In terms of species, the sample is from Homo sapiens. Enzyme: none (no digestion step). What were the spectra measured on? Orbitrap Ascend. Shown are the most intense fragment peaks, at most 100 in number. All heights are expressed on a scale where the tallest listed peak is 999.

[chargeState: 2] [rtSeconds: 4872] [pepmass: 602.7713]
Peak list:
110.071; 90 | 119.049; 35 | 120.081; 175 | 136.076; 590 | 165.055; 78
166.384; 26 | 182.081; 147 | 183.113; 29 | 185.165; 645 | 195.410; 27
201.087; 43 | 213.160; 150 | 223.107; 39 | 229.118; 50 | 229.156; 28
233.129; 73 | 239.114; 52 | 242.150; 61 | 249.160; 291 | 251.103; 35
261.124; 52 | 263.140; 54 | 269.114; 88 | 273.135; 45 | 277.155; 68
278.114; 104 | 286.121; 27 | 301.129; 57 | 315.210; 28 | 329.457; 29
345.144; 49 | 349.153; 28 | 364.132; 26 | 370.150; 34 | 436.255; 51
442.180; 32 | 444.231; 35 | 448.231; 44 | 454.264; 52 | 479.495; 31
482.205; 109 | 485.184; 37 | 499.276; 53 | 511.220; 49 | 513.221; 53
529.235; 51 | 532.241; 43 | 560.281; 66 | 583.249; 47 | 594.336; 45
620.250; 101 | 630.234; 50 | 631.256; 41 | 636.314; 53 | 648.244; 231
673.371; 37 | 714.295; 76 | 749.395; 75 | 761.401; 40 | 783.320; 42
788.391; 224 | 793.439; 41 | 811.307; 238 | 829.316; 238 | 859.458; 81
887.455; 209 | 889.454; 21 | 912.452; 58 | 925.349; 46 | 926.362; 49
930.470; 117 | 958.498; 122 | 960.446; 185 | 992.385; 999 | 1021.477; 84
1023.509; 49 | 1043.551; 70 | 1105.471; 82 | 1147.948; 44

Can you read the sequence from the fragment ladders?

The neutral mass is 1203.528 Da for the 2+ precursor at m/z 602.7713.

y ladder as read from the C-terminus, with water plus a proton (19.018) as the base:
y1 182.081: +163.063 = Y
y2 345.144: +163.063 = Y
y3 482.205: +137.061 = H
y4 583.249: +101.044 = T
y5 714.295: +131.046 = M
y6 829.316: +115.021 = D
y7 992.385: +163.069 = Y
y8 1105.471: +113.086 = L/I
Spacing between the final y ion and MH+: 99.06 = V

The match is VLYDMTHYY (calculated mass 1203.527 Da). Telling L from I takes more than these masses.

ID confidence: 99%
Marked peaks: 182.081 -> y1 +Y | 345.144 -> y2 +Y | 482.205 -> y3 +H | 583.249 -> y4 +T | 714.295 -> y5 +M | 829.316 -> y6 +D | 992.385 -> y7 +Y | 1105.471 -> y8 +L | 213.160 -> b2 +VL | 811.307 -> y6-H2O | 185.165 -> a2 | 239.114 -> internal TH | 249.160 -> internal LY-CO | 273.135 -> internal HY-CO | 277.155 -> internal LY | 301.129 -> internal HY | 485.184 -> internal DMTH | 110.071 -> H immonium | 136.076 -> Y immonium